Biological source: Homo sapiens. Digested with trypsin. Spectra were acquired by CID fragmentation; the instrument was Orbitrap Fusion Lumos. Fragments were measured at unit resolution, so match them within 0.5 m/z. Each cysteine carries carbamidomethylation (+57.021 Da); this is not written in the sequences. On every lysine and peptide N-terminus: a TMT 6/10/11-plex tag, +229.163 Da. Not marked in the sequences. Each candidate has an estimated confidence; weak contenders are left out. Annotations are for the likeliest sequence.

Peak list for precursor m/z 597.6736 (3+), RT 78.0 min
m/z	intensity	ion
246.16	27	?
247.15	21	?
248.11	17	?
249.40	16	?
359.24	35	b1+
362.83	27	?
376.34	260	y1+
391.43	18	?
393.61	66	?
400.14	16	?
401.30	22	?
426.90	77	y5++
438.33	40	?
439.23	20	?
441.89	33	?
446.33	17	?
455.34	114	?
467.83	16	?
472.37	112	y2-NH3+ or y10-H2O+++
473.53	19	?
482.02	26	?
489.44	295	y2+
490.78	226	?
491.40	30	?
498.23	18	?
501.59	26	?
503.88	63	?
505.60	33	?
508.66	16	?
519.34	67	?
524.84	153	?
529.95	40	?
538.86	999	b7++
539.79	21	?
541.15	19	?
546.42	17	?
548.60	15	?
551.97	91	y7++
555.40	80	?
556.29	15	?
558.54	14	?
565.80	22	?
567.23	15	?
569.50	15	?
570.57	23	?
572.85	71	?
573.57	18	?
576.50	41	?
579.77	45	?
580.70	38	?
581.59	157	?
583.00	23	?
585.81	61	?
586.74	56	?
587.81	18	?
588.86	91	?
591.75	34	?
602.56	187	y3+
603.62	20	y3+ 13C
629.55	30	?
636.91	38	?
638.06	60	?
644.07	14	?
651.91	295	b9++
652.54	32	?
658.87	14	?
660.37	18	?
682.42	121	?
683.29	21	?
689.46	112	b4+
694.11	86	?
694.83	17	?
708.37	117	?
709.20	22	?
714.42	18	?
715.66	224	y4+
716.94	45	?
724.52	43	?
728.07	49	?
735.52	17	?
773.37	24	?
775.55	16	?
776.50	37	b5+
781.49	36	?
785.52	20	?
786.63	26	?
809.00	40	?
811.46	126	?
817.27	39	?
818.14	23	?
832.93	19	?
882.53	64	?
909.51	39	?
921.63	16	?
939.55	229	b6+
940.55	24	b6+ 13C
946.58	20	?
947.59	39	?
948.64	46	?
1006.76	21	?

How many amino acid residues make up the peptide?
It contains 11 residues.

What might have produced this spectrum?
* ETNDSYHIILK [high]

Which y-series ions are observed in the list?
y1, y2, y3, y4, y5 and y7.

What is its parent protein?
Alpha-globin transcription factor CP2 (TFCP2, Q12800), residues 492 to 502.

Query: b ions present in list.
b1, b4, b5, b6, b7 and b9.

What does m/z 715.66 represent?
The annotation at m/z 715.66 is y4+, which stands for the last 4 residues (IILK), charge 1+.